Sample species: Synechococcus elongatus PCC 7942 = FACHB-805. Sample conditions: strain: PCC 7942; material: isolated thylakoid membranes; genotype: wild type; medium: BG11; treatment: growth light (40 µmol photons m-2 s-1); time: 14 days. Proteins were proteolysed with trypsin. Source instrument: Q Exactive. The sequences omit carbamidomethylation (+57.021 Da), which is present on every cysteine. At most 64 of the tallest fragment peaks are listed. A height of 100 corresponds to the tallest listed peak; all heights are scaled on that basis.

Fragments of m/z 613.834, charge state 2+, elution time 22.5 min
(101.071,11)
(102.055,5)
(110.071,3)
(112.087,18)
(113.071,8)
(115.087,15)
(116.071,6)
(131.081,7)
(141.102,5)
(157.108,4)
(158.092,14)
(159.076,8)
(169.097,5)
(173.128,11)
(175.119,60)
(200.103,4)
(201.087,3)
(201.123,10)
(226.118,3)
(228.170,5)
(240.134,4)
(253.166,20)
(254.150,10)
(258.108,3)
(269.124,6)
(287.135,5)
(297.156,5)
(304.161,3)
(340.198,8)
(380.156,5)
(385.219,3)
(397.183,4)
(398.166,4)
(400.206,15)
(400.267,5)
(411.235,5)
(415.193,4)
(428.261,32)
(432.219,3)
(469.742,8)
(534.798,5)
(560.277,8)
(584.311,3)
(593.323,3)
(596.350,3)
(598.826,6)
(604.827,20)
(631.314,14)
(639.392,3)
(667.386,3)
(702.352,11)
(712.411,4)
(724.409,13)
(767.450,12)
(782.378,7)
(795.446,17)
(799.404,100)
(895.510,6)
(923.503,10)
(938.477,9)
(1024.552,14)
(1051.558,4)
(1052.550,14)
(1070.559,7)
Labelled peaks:
* 175.119 = y1 +R
* 304.161 = y2 +E
* 432.219 = y3 +Q
* 560.277 = y5 +GA
* 631.314 = y6 +A
* 702.352 = y7 +A
* 799.404 = y8 +P
* 400.206 = y8++
* 534.798 = y10++ +LR
* 159.076 = b2 +AS
* 428.261 = b4 +LR
* 596.350 = b6 +PA
* 667.386 = b7 +A
* 724.409 = b8 +G
* 795.446 = b9 +A
* 923.503 = b10 +Q
* 1052.550 = b11 +E
* 157.108 = y1-H2O
* 158.092 = y1-NH3
* 287.135 = y2-NH3
* 415.193 = y3-NH3
* 782.378 = y8-NH3
* 938.477 = y9-NH3
* 469.742 = y9-NH3++
* 1051.558 = y10-NH3
* 254.150 = b3-H2O
* 411.235 = b4-NH3
* 131.081 = a2
* 400.267 = a4
* 639.392 = a7
* 767.450 = a9
* 895.510 = a10
* 1024.552 = a11
* 604.827 = p-H2O++
* 141.102 = internal PA-CO
* 169.097 = internal PA
* 173.128 = internal SL-CO
* 200.103 = internal AQ
* 201.123 = internal SL
* 240.134 = internal PAA
* 258.108 = internal QE
* 297.156 = internal PAAG
* 101.071 = imm(Q)
* 102.055 = imm(E)
* 112.087 = imm(R-NH3)
Sequence: ASLRPAAGAQER (confident, 99%)
Monoisotopic mass: 1225.6527 Da
Protein: Phycobiliprotein ApcE (apcE, P28035)
Residues: 687-698
Organism: Synechococcus sp.
Precursor neutral mass: 1225.653 Da
Order not shown by the fragments: A1-S2, L3-R4